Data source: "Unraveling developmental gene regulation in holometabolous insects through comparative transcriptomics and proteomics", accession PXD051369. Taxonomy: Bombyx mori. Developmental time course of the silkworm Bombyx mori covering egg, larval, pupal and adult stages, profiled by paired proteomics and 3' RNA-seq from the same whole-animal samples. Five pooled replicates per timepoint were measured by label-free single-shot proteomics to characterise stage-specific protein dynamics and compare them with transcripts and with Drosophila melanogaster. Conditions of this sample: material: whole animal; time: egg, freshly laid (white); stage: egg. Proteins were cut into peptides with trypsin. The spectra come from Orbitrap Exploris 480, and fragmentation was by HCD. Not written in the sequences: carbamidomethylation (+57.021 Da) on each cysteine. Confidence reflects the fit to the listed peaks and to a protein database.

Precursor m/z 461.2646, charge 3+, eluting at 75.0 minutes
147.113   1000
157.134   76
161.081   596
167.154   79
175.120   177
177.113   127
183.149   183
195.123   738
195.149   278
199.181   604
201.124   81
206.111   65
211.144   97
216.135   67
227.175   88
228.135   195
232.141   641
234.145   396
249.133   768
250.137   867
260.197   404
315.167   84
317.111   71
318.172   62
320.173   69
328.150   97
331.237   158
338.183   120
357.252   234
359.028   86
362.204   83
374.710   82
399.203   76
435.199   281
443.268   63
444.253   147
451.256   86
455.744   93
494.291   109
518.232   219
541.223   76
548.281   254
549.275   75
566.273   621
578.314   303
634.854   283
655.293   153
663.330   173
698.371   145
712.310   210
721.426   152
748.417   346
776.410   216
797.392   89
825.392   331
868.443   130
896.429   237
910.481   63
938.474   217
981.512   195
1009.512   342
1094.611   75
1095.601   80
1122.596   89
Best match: LIYRN[Deamidated]YNLALK, 45%; alternatively IIYRN[Deamidated]YNLALK, 45%; alternatively LIYRNYN[Deamidated]LALK, 10%
Precursor neutral mass: 1380.772 Da
Ion assignments for the first candidate:
147.113   1000 y1
157.134   76 unknown
161.081   596 unknown
167.154   79 unknown
175.120   177 unknown
177.113   127 unknown
183.149   183 unknown
195.123   738 unknown
195.149   278 unknown
199.181   604 a2
201.124   81 unknown
206.111   65 unknown
211.144   97 unknown
216.135   67 unknown
227.175   88 b2
228.135   195 unknown
232.141   641 unknown
234.145   396 unknown
249.133   768 unknown
250.137   867 unknown
260.197   404 y2
315.167   84 unknown
317.111   71 unknown
318.172   62 unknown
320.173   69 unknown
328.150   97 unknown
331.237   158 y3
338.183   120 unknown
357.252   234 unknown
359.028   86 unknown
362.204   83 unknown
374.710   82 unknown
399.203   76 unknown
435.199   281 int(YRN[Deamidated])
443.268   63 unknown
444.253   147 unknown
451.256   86 unknown
455.744   93 unknown
494.291   109 unknown
518.232   219 unknown
541.223   76 unknown
548.281   254 int(IYRN[Deamidated])
549.275   75 unknown
566.273   621 unknown
578.314   303 y9++
634.854   283 y10++
655.293   153 unknown
663.330   173 unknown
698.371   145 unknown
712.310   210 unknown
721.426   152 y6
748.417   346 unknown
776.410   216 unknown
797.392   89 unknown
825.392   331 unknown
868.443   130 unknown
896.429   237 unknown
910.481   63 a7
938.474   217 b7
981.512   195 unknown
1009.512   342 unknown
1094.611   75 unknown
1095.601   80 unknown
1122.596   89 b9